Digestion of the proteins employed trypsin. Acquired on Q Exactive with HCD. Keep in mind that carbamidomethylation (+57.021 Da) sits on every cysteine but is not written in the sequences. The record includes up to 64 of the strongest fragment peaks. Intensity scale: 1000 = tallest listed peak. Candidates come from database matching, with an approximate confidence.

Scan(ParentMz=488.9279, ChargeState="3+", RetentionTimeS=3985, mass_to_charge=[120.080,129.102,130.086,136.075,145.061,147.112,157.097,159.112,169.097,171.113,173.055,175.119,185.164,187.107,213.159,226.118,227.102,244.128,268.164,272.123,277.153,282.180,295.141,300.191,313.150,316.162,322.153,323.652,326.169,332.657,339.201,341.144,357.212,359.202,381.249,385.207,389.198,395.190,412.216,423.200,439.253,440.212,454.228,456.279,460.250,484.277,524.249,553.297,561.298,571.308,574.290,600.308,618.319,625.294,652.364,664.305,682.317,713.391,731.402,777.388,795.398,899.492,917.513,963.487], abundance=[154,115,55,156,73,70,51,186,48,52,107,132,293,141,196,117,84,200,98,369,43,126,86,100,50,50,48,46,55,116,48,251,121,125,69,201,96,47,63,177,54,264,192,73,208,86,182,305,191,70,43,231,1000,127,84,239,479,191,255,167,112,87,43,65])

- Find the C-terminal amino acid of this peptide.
  Arginine, R.

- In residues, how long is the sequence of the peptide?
  A total of 14 residues.

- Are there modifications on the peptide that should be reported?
  Yes, list deamidation on N1 and oxidation on M13.

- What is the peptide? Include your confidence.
  - N[+0.9840]GVLVSVLGTTTM[+15.9949]R	98%

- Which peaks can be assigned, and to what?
  a2 at 145.061 | b2 at 173.055 | y1 at 175.119 | a3 at 244.128 | b3 at 272.123 | internal LVS-H2O at 282.180 | internal LVS at 300.191 | y5++ at 313.150 | y2 at 322.153 | y6-H2O++ at 332.657 | a4 at 357.212 | y3-CH4SO at 359.202 | b4 at 385.207 | y7-H2O++ at 389.198 | y3 at 423.200 | a5 at 456.279 | y4-CH4SO at 460.250 | b5 at 484.277 | y4 at 524.249 | b6-H2O at 553.297 | y5-CH4SO at 561.298 | b6 at 571.308 | y6-CH4SO at 618.319 | y5 at 625.294 | b7-H2O at 652.364 | y6-H2O at 664.305 | y6 at 682.317 | y7-CH4SO at 731.402 | y7-H2O at 777.388 | y7 at 795.398 | y9-H2O at 963.487

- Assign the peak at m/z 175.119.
  m/z 175.119: y1, the last residue (R), charge 1+.

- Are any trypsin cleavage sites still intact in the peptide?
  None.